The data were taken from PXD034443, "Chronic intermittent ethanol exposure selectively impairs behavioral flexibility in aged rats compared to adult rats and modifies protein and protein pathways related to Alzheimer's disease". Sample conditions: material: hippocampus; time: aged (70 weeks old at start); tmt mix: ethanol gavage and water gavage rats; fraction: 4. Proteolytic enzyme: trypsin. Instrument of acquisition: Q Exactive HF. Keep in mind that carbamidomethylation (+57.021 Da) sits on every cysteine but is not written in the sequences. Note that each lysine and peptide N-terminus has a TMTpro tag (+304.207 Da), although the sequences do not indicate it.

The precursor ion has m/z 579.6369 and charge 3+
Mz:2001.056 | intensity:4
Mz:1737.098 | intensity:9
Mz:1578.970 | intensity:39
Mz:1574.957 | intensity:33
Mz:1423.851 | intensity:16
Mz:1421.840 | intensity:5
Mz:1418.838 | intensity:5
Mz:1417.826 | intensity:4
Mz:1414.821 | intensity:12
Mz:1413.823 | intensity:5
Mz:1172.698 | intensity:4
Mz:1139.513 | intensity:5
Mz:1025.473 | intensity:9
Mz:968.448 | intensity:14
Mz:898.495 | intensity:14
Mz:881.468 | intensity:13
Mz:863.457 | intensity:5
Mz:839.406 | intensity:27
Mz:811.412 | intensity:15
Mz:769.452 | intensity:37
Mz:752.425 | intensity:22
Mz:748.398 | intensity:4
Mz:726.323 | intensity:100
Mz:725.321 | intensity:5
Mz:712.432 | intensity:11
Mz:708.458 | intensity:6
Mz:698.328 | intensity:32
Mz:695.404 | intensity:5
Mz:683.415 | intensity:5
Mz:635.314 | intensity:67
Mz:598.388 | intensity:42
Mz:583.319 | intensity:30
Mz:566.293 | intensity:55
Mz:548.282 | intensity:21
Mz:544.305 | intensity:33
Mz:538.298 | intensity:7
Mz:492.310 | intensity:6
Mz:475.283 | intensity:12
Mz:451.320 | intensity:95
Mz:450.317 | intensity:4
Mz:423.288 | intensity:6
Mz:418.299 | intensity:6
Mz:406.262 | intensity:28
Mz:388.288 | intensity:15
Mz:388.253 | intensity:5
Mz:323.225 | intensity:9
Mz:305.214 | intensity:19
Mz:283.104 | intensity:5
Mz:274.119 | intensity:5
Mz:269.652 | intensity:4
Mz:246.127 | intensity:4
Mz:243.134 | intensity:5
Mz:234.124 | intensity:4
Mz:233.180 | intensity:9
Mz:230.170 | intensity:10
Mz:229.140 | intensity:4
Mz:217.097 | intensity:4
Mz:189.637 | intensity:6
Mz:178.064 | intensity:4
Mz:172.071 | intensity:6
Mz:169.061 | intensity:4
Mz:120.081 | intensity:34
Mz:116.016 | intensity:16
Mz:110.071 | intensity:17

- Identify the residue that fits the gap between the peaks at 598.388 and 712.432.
  The match is asparagine (N): gap 114.044, residue mass 114.043.

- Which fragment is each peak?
  b3 726.323
y1 451.320
b2 566.293
y2 598.388
y4 769.452
immonium F 120.081
a3 698.328
b1 406.262
b4 839.406
y4-17 752.425
b2-18 548.282
cleaved tag 305.214
a4 811.412
y5 898.495
b5 968.448
y5-17 881.468
y3 712.432
b6 1025.473
a2 538.298
internal-GN 172.071
y3-17 695.404
b7 1139.513
internal-LE 243.134
internal-CL 274.119
internal-CL-28 246.127

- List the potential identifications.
  TCCLEGNFK, 99%